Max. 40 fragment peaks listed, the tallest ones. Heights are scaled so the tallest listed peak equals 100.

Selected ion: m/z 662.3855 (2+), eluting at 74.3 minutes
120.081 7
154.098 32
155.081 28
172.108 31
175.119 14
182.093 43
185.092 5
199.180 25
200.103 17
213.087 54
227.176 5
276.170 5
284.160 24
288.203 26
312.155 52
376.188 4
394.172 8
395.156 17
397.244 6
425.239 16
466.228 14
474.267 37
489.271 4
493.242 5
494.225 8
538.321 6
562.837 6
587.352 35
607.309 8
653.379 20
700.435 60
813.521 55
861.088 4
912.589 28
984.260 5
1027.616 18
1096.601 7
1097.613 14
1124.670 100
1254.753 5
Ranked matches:
- QAPDVILIGEIR (firm)
Molecular formula: C59H102N16O18 | Calculated monoisotopic mass: 1322.7558 Da | Error: +0.5 ppm | Intensity explained: 81%
Matched peaks:
120.081 7 n/a
154.098 32 n/a
155.081 28 n/a
172.108 31 a2
175.119 14 y1
182.093 43 b2-H2O
185.092 5 internal PD-CO
199.180 25 internal IL-CO
200.103 17 b2
213.087 54 internal PD
227.176 5 internal IL
276.170 5 n/a
284.160 24 n/a
288.203 26 y2
312.155 52 internal PDV
376.188 4 n/a
394.172 8 b4-H2O
395.156 17 b4-NH3
397.244 6 n/a
425.239 16 internal PDVI
466.228 14 n/a
474.267 37 y4
489.271 4 n/a
493.242 5 b5-H2O
494.225 8 b5-NH3
538.321 6 internal PDVIL
562.837 6 y10²⁺
587.352 35 y5
607.309 8 b6-NH3
653.379 20 parent-H2O²⁺
700.435 60 y6
813.521 55 y7
861.088 4 n/a
912.589 28 y8
984.260 5 n/a
1027.616 18 y9
1096.601 7 n/a
1097.613 14 n/a
1124.670 100 y10
1254.753 5 n/a

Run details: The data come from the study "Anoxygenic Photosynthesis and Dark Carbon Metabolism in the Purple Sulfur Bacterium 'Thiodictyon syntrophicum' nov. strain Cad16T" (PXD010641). The biological source of the sample is Candidatus Thiodictyon syntrophicum str. Cad16. Sample details: strain: Cad16T; genome: GCA_002813775.1; material: cells from in situ dialysis bag culture; medium: autotrophic Pfennig's medium II; setting: Lake Cadagno chemocline, in situ. The digesting enzyme was trypsin. Mass spectrometer: Q Exactive. Fragmentation method: HCD.